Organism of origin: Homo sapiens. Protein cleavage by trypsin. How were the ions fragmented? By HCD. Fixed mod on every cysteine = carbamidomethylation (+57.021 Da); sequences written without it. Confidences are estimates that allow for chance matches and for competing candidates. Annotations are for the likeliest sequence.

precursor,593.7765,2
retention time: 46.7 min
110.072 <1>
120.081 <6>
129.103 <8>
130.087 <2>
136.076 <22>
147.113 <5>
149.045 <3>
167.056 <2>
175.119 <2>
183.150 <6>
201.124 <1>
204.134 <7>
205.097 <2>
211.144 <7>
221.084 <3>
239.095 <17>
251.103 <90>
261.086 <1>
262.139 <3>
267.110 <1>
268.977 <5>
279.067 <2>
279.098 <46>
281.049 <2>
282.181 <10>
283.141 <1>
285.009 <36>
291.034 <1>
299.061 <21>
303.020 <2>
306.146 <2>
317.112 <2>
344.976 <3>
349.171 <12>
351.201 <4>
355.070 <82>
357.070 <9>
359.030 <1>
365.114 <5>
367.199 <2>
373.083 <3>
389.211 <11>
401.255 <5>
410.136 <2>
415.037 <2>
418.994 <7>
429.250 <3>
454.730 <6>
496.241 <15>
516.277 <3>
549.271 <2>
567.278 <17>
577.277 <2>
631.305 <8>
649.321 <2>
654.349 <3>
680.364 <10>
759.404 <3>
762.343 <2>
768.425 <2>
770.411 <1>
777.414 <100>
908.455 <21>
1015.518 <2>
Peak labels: 147.113 (y1 +K), 262.139 (y2 +D), 349.171 (y3 +S), 496.241 (y4 +F), 567.278 (y5 +A), 680.364 (y6 +L), 777.414 (y7 +P), 389.211 (y7++), 908.455 (y8 +M), 454.730 (y8++), 279.098 (b2 +N(deam)Y), 410.136 (b3 +M), 129.103 (y1-H2O), 130.087 (y1-NH3), 549.271 (y5-H2O), 759.404 (y7-H2O), 261.086 (b2-H2O), 251.103 (a2), 183.150 (PL-CO internal), 211.144 (PL internal), 282.181 (PLA internal), 306.146 (AFS internal), 429.250 (PLAF internal), 631.305 (PLAFSD internal), 120.081 (F immonium), 136.076 (Y immonium)
Hits:
1) N(deam)YMPLAFSDK: very strong, 99%
Monoisotopic mass: 1185.5376 Da
Precursor error: +0.7 ppm
Bond coverage: 8 of 9
From protein: Dynactin subunit 4 (DCTN4, Q9UJW0)
Organism: Homo sapiens
Neutral mass: 1185.538 Da